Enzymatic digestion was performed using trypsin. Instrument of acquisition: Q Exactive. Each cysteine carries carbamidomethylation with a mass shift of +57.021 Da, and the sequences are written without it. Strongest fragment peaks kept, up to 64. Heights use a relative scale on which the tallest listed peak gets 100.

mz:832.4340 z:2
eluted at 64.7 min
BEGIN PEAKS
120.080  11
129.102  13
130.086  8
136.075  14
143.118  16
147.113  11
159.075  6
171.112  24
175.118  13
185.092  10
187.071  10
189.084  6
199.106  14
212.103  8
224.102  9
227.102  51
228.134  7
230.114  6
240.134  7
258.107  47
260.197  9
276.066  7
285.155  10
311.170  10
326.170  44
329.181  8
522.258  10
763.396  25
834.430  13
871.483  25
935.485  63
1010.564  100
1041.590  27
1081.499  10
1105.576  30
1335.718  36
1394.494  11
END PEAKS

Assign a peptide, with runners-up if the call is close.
{"VAGTTEGITALQM[Oxidation]DIK": "99%"}

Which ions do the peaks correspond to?
m/z 147.113: y1
m/z 260.197: y2
m/z 522.258: y4
m/z 763.396: y6
m/z 834.430: y7
m/z 935.485: y8
m/z 171.112: b2
m/z 228.134: b3
m/z 329.181: b4
m/z 129.102: y1-H2O
m/z 130.086: y1-NH3
m/z 871.483: y8-CH4SO
m/z 1041.590: y10-CH4SO
m/z 311.170: b4-H2O
m/z 143.118: a2
m/z 212.103: internal AGT-H2O
m/z 230.114: internal AGT